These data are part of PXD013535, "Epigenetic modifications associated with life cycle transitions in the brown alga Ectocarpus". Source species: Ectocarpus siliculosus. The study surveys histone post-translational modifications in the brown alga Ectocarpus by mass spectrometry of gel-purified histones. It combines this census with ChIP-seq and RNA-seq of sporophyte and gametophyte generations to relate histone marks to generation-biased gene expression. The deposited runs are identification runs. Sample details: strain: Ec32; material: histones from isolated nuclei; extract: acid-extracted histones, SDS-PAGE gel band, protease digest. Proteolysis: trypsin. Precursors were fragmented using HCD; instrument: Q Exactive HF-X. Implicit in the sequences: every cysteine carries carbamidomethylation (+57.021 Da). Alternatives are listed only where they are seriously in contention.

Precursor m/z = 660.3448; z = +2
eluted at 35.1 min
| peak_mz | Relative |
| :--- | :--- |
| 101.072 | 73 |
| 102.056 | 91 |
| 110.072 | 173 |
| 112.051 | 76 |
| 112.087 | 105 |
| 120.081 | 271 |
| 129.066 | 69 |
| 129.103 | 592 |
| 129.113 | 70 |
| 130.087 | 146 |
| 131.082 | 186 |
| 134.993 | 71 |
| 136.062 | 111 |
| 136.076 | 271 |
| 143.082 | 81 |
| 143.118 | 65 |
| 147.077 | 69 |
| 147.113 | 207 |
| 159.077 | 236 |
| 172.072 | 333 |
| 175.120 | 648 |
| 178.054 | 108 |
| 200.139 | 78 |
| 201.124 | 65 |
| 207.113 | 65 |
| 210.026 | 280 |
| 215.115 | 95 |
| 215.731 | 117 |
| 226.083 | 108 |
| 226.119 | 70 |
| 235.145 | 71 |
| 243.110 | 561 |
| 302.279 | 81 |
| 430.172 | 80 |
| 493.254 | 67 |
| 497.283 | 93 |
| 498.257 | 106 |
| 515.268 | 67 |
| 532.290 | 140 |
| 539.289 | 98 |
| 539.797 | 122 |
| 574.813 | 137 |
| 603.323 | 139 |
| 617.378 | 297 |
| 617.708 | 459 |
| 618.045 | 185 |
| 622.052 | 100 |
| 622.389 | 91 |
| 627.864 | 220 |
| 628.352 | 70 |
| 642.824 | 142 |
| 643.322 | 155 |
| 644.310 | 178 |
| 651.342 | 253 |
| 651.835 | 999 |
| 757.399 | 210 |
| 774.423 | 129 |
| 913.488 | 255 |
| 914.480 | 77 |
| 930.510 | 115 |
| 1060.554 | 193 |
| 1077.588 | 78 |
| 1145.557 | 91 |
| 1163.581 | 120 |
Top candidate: NGAFGVIENSRR (99%)
Modified residues: none; Protein's organism: Ectocarpus siliculosus
Ions assigned:
ion	m/z
parent-NH3²⁺	651.84
y1	175.12
b3	243.11
b2	172.07
immonium F	120.08
y8-NH3	913.49
parent-H2O²⁺	651.34
y6-NH3	757.40
y9-NH3	1060.55
y5-NH3	644.31
y5-H2O	643.32
y4	532.29
y11²⁺	603.32
y10²⁺	574.81
y6	774.42
y8	930.51
b3-NH3	226.08
immonium R-NH3	112.09
y9²⁺	539.29
a3	215.12
b11	1145.56
immonium E	102.06
b5-NH3	430.17
y9	1077.59
int(GA-CO)	101.07
immonium R	129.11
int(GA)	129.07
y4-NH3	515.27